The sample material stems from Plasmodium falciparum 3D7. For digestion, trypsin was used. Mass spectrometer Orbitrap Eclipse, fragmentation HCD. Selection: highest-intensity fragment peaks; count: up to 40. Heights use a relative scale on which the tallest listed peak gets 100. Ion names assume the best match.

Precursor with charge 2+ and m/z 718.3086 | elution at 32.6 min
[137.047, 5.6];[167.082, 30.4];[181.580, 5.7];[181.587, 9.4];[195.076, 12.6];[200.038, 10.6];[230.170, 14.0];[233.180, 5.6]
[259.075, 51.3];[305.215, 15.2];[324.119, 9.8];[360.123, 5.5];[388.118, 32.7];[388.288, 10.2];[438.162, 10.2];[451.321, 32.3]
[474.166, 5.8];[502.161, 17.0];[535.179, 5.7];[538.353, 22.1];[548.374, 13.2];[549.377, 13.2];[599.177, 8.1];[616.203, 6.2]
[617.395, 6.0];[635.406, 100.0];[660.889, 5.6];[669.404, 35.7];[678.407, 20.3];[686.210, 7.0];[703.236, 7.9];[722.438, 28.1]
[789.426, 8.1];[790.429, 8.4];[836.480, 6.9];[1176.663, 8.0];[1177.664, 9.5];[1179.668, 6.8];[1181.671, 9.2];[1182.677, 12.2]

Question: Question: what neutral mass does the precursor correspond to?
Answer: With 1.00728 as the proton mass, (m/z − 1.00728) × 2 = 1434.603 Da.

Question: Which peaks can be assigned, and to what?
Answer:
mz,ion
259.075,b2-98
305.215,intact tag
388.118,b3-98
451.321,y1
502.161,b4-98
538.353,y2
616.203,b5-98
617.395,y3-18
635.406,y3
703.236,b6-98
722.438,y4
836.480,y5

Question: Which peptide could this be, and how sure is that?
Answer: [Acetyl]-S[Phospho]M[Oxidation]ENNSPSK[TMTpro]
How sure: 99%
Other candidates: none

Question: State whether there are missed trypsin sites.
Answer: Zero.